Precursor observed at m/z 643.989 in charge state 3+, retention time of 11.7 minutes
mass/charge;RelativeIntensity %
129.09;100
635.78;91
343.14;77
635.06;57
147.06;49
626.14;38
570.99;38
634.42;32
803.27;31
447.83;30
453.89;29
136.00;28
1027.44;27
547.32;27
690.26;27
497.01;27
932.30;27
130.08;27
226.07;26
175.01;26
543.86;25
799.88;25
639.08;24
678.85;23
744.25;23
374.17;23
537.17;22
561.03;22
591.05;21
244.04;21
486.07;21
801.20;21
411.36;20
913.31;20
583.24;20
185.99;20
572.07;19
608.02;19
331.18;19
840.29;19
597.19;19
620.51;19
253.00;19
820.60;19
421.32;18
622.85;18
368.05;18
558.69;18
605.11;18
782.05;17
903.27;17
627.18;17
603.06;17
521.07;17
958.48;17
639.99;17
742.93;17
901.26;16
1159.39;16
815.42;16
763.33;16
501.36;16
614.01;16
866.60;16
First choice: KDSPGPGNSTSSATNSVPVK
Est. probability: 90%
Modifications: none; Elemental formula: C79H132N24O32; Intensity explained: 30%; Backbone bonds with an ion: 9 of 19; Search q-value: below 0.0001; Observed mass: 1928.945 Da; Residues the ladder does not order: P4-G7, N8-S9, T10-S12, T14-V17, P18-V19
Peak assignments: y(1) 147.06 | y(3) 343.14 | y(7) 744.25 | y(8) 815.42 | y(19)^2+ 901.26 | b(2) 244.04 | b(3) 331.18 | b(7) 639.08 | b(9) 840.29 | b(12)^2+ 558.69 | y(1)-H2O 129.09 | b(2)-H2O 226.07 | b(14)-NH3^2+ or b(14)-H2O^2+ 635.78

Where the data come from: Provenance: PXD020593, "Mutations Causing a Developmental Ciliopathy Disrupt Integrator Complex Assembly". Species listed for the study: Drosophila melanogaster and Homo sapiens. The sample: strain: S2. Digestion: trypsin. Mass spectrometer: Orbitrap Fusion. Fragments were measured at unit resolution, so match them within 0.5 m/z.